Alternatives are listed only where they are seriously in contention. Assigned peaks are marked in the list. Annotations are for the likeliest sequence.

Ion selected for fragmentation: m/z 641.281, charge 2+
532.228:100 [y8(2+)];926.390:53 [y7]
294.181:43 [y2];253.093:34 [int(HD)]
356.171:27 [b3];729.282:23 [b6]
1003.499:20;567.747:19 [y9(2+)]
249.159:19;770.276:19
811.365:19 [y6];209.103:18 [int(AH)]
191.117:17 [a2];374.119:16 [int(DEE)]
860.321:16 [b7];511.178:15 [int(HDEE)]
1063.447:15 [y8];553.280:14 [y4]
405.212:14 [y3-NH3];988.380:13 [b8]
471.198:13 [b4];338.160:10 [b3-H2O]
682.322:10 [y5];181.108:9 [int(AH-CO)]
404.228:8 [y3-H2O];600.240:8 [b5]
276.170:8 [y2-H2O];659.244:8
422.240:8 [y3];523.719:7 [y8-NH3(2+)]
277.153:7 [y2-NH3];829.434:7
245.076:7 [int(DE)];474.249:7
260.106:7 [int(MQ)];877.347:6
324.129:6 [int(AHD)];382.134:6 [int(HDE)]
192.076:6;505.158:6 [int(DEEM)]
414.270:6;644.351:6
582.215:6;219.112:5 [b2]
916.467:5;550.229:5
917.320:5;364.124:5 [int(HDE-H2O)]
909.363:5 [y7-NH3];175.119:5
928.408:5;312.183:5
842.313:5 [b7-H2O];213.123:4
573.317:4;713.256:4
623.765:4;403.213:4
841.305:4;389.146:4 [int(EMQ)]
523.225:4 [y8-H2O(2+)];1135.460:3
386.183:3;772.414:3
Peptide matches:
1. FAHDEEMQFK [99%]
Calculated mass: 1280.5496 Da | Explained intensity: 78% | Cleavages seen: 8 of 9 | Protein: Aldolase (SPO1886, Q5LS82) | Position in protein: 15-24 | Protein's organism: Ruegeria pomeroyi | Precursor neutral mass: 1280.547 Da

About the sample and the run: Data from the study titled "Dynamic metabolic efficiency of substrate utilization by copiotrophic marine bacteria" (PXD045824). The study covers Alteromonas macleodii and Ruegeria pomeroyi DSS-3. Conditions of this sample: strain: DSS-3; material: cells; medium: acetate. Digestion of the proteins employed trypsin. Data acquired on Orbitrap Fusion.